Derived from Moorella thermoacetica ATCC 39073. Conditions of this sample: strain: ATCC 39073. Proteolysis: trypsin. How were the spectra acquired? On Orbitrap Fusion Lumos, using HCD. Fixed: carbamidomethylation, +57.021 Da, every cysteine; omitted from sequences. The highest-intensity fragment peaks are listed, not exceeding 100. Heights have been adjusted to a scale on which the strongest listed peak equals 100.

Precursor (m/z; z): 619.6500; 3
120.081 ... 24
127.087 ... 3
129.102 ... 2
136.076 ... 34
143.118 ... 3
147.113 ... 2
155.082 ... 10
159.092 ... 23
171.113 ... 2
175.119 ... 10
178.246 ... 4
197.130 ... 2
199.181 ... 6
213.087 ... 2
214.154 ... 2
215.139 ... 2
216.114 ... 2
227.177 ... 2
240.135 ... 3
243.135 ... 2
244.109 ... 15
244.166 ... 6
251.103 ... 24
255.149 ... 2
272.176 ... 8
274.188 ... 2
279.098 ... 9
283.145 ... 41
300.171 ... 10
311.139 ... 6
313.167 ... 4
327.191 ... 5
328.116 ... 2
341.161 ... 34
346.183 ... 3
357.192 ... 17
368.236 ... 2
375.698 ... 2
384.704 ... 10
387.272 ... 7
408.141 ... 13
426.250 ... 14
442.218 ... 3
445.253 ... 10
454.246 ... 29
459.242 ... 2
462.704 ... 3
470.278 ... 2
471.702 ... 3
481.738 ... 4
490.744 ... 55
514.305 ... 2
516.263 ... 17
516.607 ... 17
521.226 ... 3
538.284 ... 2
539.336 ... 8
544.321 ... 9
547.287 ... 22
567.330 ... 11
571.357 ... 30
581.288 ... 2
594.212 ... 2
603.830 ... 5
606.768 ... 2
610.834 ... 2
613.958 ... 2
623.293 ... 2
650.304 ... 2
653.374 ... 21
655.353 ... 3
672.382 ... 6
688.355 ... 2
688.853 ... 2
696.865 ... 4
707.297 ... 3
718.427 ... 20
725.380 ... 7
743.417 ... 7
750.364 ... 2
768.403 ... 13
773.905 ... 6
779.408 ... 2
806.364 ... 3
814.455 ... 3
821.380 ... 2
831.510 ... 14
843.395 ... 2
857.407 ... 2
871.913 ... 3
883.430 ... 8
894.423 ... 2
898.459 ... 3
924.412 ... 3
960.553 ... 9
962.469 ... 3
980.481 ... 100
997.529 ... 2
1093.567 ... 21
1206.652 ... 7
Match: FYPGWLLPDDHELVR, near certain
Modified residues: none
Chemical formula: C89H125N21O23
Precursor error: +1.3 ppm
Matched intensity: 67%
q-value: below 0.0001
Observed mass: 1855.928 Da
Peak assignments:
* 980.48 = y8
* 490.74 = y8++
* 283.15 = a2
* 136.08 = imm Y
* 341.16 = internal PGW
* 454.25 = internal PGWL
* 120.08 = imm F
* 159.09 = imm W
* 547.29 = y9++
* 1093.57 = y9
* 653.37 = y5
* 357.19 = internal GWL
* 244.11 = internal GW
* 768.40 = y6
* 567.33 = internal PGWLL
* 155.08 = internal PG
* 175.12 = y1
* 300.17 = internal WL
* 384.70 = y6++
* 272.18 = internal WL-CO
* 883.43 = y7
* 1206.65 = y10
* 725.38 = y12++
* 387.27 = y3
* 311.14 = b2
* 773.91 = y13++
* 199.18 = internal LL-CO
* 327.19 = y5++
* 603.83 = y10++
* 481.74 = y8-H2O++
* 696.87 = y11++
* 962.47 = y8-H2O
* 127.09 = internal PG-CO
* 442.22 = y7++
* 707.30 = internal PDDHEL
* 227.18 = internal LL
* 375.70 = y6-H2O++
* 688.85 = y11-NH3++ M+1
* 216.11 = internal GW-CO
* 213.09 = internal PD
* 538.28 = y9-H2O++
* 688.36 = y11-NH3++
* 274.19 = y2
* 328.12 = internal PDD
* 470.28 = internal GWLL
* 243.14 = internal EL
* 215.14 = internal EL-CO
Apparently also in the isolation window: DYELFPSVIR, charge 2, m/z 619.82; its peaks: b2 279.10, b3 408.14, b4 521.23, y5 571.36, y6 718.43, y7 831.51, y8 960.55